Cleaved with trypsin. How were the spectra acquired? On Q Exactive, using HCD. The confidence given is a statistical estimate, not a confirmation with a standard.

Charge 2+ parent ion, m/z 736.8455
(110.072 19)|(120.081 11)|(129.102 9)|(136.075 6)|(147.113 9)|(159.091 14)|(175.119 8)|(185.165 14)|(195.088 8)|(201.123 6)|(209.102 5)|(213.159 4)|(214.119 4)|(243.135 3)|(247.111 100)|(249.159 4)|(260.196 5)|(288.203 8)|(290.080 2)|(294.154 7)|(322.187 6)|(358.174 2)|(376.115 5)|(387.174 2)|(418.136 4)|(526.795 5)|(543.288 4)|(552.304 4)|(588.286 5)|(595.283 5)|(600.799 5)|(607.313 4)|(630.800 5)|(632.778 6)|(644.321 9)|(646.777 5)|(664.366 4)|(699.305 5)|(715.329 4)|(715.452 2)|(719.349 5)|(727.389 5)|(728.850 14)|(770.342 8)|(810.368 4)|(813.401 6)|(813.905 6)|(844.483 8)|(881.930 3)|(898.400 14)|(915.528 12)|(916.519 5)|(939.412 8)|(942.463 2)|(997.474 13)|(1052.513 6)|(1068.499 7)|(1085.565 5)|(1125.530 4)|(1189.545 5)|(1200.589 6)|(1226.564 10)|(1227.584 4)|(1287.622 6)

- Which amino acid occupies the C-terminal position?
  Methionine (M).

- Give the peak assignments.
  * 247.11 = y2
* 195.09 = b2
* 294.15 = b3
* 699.31 = b6
* 770.34 = b7
* 898.40 = b8
* 997.47 = b9
* 1068.50 = b10
* 1125.53 = b11
* 1226.56 = b12
* 387.17 = y4-H2O
* 110.07 = imm. H
* 120.08 = imm. F

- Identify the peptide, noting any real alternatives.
  GHVFEEAQVAGTPM
Confidence: 99%
Close rivals: nothing close

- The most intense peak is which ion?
  The ion observed at m/z 247.111 is y2. It represents the last 2 residues (PM), charge 1+.